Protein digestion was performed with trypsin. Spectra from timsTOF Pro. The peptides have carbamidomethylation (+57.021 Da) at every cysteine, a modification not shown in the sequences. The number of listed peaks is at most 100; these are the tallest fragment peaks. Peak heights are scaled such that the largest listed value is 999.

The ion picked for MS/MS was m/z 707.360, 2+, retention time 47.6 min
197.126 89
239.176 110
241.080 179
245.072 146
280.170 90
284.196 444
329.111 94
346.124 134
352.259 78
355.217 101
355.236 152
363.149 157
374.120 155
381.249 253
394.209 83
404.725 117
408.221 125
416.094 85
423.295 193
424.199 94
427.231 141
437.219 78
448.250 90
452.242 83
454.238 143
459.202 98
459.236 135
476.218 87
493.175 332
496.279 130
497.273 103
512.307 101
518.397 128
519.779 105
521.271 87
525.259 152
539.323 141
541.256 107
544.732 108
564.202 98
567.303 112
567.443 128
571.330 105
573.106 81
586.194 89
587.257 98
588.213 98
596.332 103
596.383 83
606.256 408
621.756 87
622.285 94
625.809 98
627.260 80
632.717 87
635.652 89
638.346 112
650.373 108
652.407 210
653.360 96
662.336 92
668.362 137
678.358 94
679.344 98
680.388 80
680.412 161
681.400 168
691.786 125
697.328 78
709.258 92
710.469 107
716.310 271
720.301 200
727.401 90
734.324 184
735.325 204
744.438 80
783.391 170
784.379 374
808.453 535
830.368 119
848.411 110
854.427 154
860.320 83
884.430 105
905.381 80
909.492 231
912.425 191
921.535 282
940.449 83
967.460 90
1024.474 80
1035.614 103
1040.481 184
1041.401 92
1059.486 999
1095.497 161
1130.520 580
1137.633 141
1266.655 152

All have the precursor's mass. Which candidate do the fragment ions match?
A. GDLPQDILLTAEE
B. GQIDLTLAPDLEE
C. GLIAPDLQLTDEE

Best fit: C
Match counts for b and y ions: 2 for A, 3 for B and 13 for C.

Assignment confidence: 99%
Fragment assignments: 493.175 [y4] | 606.256 [y5] | 734.324 [y6] | 1059.486 [y9] | 1130.520 [y10] | 284.196 [b3] | 355.236 [b4] | 567.303 [b6] | 680.388 [b7] | 808.453 [b8] | 921.535 [b9] | 1137.633 [b11] | 1266.655 [b12] | 374.120 [y3-H2O] | 716.310 [y6-H2O] | 830.368 [y7-NH3] | 346.124 [internal TDE] | 668.362 [internal PDLQLT]